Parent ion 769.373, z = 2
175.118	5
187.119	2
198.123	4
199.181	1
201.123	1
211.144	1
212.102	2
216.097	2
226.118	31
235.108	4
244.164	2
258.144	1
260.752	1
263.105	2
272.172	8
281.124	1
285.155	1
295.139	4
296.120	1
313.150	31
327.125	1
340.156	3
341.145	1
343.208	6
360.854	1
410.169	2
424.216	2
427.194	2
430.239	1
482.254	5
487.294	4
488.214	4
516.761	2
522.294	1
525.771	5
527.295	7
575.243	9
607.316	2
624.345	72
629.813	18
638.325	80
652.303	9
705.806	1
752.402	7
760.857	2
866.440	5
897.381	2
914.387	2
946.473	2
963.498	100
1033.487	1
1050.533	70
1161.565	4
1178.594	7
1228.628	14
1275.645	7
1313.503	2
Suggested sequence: FDPQSPNQPPSAPR - 0.99
Mods: none
Calculated monoisotopic mass: 1536.7321 Da
Share of listed intensity explained: 92%
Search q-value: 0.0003
Measured neutral mass: 1536.731 Da
Residues the ladder does not order: F1-D2
Ion assignments: 175.118 is y1; 198.123 is internal PQ-CO; 212.102 is internal PN; 216.097 is internal QS; 226.118 is internal PQ; 235.108 is a2; 263.105 is b2; 272.172 is y2; 295.139 is internal PQS-H2O; 313.150 is internal PQS; 341.145 is internal DPQ; 343.208 is y3; 427.194 is internal QSPN; 430.239 is y4; 482.254 is y9 2+; 488.214 is b4; 516.761 is y10-H2O 2+; 525.771 is y10 2+; 527.295 is y5; 575.243 is b5; 607.316 is y6-NH3; 624.345 is y6; 629.813 is y12-NH3 2+; 638.325 is y12 2+; 652.303 is internal PQSPNQ; 752.402 is y7; 760.857 is precursor-NH3 2+; 866.440 is y8; 897.381 is b8-NH3; 914.387 is b8; 946.473 is y9-NH3; 963.498 is y9; 1050.533 is y10; 1161.565 is y11-NH3; 1178.594 is y11; 1275.645 is y12

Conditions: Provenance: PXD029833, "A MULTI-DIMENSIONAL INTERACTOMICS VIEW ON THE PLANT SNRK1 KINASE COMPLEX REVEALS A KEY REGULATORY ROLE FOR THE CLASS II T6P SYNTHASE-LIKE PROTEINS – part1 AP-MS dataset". The sample under study is from Arabidopsis thaliana. Peptides were generated by digestion with trypsin.